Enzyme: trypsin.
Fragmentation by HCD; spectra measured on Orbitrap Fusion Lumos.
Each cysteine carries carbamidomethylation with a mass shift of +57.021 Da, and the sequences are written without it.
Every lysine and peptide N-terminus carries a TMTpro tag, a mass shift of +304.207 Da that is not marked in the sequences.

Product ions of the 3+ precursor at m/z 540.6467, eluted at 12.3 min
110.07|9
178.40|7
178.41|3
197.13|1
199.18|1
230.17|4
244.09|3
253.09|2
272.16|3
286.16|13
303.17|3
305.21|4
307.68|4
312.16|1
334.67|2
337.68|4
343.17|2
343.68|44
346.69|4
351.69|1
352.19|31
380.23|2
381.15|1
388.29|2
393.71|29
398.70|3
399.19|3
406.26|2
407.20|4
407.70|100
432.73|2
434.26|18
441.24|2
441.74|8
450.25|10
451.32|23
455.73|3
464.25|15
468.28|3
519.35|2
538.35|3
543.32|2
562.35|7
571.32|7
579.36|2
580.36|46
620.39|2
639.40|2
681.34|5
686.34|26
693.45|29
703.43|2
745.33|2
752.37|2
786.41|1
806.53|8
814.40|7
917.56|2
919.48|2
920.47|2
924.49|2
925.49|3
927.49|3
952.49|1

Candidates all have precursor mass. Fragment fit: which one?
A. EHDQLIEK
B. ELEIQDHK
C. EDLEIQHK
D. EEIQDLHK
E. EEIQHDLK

EHDQLIEK, option A.

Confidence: near certain, 99%
Marked peaks:
- 110.07: immonium H
- 244.09: int(DQ)
- 253.09: int(HD)
- 286.16: b2^2
- 305.21: cleaved tag
- 334.67: b3-H2O^2
- 343.68: b3^2
- 381.15: int(HDQ)
- 398.70: b4-H2O^2
- 399.19: b4-NH3^2
- 406.26: a1
- 407.70: b4^2
- 434.26: b1
- 451.32: y1
- 455.73: b5-NH3^2
- 464.25: b5^2
- 543.32: a2
- 562.35: y2-H2O
- 571.32: b2
- 580.36: y2
- 686.34: b3
- 693.45: y3
- 786.41: a4
- 806.53: y4
- 814.40: b4
- 917.56: y5-NH3
- 927.49: b5